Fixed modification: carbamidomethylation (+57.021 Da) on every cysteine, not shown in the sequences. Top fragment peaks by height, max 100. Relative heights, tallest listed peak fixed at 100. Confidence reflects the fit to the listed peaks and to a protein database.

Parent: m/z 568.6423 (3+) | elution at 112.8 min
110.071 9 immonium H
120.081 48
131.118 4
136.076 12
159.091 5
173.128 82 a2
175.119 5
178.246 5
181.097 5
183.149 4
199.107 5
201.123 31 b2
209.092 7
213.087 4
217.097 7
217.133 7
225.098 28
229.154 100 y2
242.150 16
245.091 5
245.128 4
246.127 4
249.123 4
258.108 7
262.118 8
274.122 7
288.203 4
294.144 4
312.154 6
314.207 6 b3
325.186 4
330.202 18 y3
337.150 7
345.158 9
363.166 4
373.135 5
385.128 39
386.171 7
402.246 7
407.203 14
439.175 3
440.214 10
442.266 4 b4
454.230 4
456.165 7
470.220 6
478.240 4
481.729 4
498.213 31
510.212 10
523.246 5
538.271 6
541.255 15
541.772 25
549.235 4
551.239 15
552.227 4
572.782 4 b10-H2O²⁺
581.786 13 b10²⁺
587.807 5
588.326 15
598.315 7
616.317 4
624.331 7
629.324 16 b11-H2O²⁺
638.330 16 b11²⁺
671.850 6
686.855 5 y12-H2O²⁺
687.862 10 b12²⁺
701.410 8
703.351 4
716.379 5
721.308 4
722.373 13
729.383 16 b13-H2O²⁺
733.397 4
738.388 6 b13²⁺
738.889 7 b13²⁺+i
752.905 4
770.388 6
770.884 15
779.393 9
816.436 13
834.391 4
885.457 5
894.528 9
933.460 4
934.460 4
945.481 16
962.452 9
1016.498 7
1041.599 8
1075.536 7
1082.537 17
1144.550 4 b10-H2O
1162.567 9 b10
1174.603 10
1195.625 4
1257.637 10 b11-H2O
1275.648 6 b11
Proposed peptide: SILQMSLDHHIVTPL 99%
Modified residues: none | Elemental formula: C76H126N20O22S | Theoretical neutral mass: 1702.9076 Da | Error: -1.5 ppm | Bond coverage: 7 of 14 | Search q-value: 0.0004 | Protein match: Inter-alpha-trypsin inhibitor heavy chain H2 (ITIH2, P19823) | Position in protein: 611-625 | Neutral mass: 1702.905 Da | Peptide ends: one end was not made by the enzyme | Order taken from the database: S1-I2, M5-H10, P14-L15

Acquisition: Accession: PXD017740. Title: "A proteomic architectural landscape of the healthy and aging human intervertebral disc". Origin (species): Homo sapiens. Sample conditions: material: intervertebral disc; extract: 4M guanidine hydrochloride extract, tryptic peptides; fraction: high pH reversed-phase fraction 2. Proteolysis was carried out with trypsin. The fragmentation method was HCD, and the measurements were made on Orbitrap Fusion Lumos.